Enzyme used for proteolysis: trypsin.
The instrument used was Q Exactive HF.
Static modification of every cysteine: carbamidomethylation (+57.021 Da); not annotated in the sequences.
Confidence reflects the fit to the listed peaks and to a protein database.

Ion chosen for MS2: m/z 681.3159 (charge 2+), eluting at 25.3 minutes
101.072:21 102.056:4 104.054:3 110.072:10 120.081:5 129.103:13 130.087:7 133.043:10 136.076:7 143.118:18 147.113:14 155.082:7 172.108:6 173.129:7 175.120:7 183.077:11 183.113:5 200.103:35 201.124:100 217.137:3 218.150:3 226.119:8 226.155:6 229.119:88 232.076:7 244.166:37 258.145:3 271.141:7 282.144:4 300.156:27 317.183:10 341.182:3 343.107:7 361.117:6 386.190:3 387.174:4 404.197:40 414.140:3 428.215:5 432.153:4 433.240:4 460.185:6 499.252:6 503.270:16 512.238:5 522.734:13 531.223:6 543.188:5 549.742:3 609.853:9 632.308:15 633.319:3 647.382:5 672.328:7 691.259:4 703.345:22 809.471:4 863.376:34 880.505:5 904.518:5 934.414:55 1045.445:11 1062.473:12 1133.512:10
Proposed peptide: DLAQACAEVCPK
Reliability: 99%
Molecular formula: C55H92N16O20S2 | Error: +4.2 ppm | Intensity explained: 78% | Neutral mass: 1360.617 Da | Stretches of unproven order: D1-L2
Annotation:
  201.124 a2
  229.119 b2
  934.414 y8
  404.197 y3
  244.166 y2
  200.103 internal AQ
  863.376 y7
  300.156 b3
  703.345 y6
  101.072 immonium Q
  503.270 y4
  632.308 y5
  147.113 y1
  522.734 y9-H2O^2
  129.103 y1-H2O
  1062.473 y9
  1045.445 y9-NH3
  1133.512 y10
  133.043 immonium C(cam)
  130.087 y1-NH3
  343.107 internal CAE-H2O
  232.076 internal AC
  271.141 internal AQA
  361.117 internal CAE
  499.252 b5
  226.155 y2-H2O
  460.185 internal CAEV
  172.108 internal AQ-CO
  428.215 b4
  387.174 y3-NH3
  282.144 b3-H2O
  102.056 immonium E
  432.153 internal ACAE